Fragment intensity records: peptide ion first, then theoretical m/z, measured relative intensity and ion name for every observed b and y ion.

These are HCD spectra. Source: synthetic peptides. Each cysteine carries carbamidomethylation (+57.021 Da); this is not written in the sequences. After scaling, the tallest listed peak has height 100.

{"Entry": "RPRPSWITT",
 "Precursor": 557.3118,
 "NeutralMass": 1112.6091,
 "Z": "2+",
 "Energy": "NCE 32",
 "ions": [[120.066, 48, "y1"], [221.113, 59, "y2"], [254.161, 16, "b2"], [297.677, 11, "b5++"], [390.717, 50, "b6++"], [410.262, 21, "b3"], [447.259, 78, "b7++"], [497.783, 100, "b8++"], [520.277, 6, "y4"], [704.361, 18, "y6"], [780.426, 18, "b6"], [860.462, 17, "y7"], [893.510, 12, "b7"], [957.515, 70, "y8"]]}

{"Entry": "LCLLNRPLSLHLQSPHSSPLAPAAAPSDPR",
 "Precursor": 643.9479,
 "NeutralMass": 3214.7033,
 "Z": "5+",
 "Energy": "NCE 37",
 "ions": [[175.119, 11, "y1"], [272.172, 100, "y2"], [274.122, 7, "b2"], [286.145, 7, "y5++"], [387.206, 2, "b3"], [474.231, 3, "y4"], [571.283, 20, "y5"], [627.349, 6, "b16+++"], [642.321, 4, "y6"], [656.360, 3, "b17+++"], [659.377, 6, "b11++"], [685.370, 7, "b18+++"], [713.358, 5, "y7"], [715.919, 3, "b12++"], [717.721, 4, "b19+++"], [755.416, 5, "b20+++"], [770.434, 1, "b6"], [779.095, 2, "b21+++"], [779.948, 3, "b13++"], [784.395, 2, "y8"], [823.464, 4, "b14++"], [871.990, 1, "b15++"], [882.483, 2, "b25+++"], [940.520, 6, "b16++"], [984.036, 3, "b17++"], [1027.552, 4, "b18++"], [1067.603, 2, "b9"], [1132.620, 2, "b20++"], [1168.139, 2, "b21++"], [1180.687, 5, "b10"], [1317.746, 2, "b11"], [1558.889, 1, "b13"]]}

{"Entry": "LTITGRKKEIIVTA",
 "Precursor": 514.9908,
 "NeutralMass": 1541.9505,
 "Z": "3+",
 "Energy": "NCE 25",
 "ions": [[191.103, 45, "y2"], [215.139, 15, "b2"], [290.171, 2, "y3"], [403.255, 3, "y4"], [429.271, 1, "b4"], [514.317, 9, "b9++"], [557.851, 1, "y10++"], [570.859, 5, "b10++"], [608.375, 8, "y11++"], [627.401, 17, "b11++"], [664.917, 29, "y12++"], [676.935, 100, "b12++"], [715.440, 15, "y13++"], [727.459, 45, "b13++"]]}

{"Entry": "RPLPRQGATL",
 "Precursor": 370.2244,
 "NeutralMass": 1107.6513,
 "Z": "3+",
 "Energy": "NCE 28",
 "ions": [[132.102, 65, "y1"], [233.150, 18, "y2"], [254.161, 8, "b2"], [310.703, 8, "b5++"], [367.245, 7, "b3"], [374.732, 6, "b6++"], [403.243, 48, "b7++"], [428.256, 3, "y8++"], [438.762, 92, "b8++"], [489.286, 100, "b9++"], [620.399, 1, "b5"], [805.479, 2, "b7"]]}

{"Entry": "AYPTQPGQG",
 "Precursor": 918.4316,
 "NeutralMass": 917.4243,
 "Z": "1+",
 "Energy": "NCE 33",
 "ions": [[204.098, 8, "y2"], [235.108, 3, "b2"], [261.119, 10, "y3"], [332.160, 3, "b3"], [358.172, 100, "y4"], [433.208, 2, "b4"], [486.231, 6, "y5"], [561.267, 6, "b5"], [684.331, 22, "y7"], [843.400, 2, "b8"], [847.394, 2, "y8"]]}

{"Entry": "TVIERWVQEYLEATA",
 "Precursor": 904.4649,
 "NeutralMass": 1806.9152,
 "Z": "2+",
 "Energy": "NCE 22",
 "ions": [[191.103, 13, "y2"], [201.123, 3, "b2"], [262.140, 8, "y3"], [391.182, 10, "y4"], [504.266, 7, "y5"], [571.304, 15, "b9++"], [599.351, 3, "b5"], [652.835, 41, "b10++"], [667.330, 4, "y6"], [709.377, 52, "b11++"], [773.899, 100, "b12++"], [785.430, 3, "b6"], [796.372, 3, "y7"], [809.417, 50, "b13++"], [859.941, 48, "b14++"], [884.499, 21, "b7"], [924.431, 5, "y8"], [1012.557, 15, "b8"], [1141.600, 19, "b9"], [1304.663, 18, "b10"], [1417.747, 20, "b11"], [1546.790, 10, "b12"], [1617.827, 5, "b13"]]}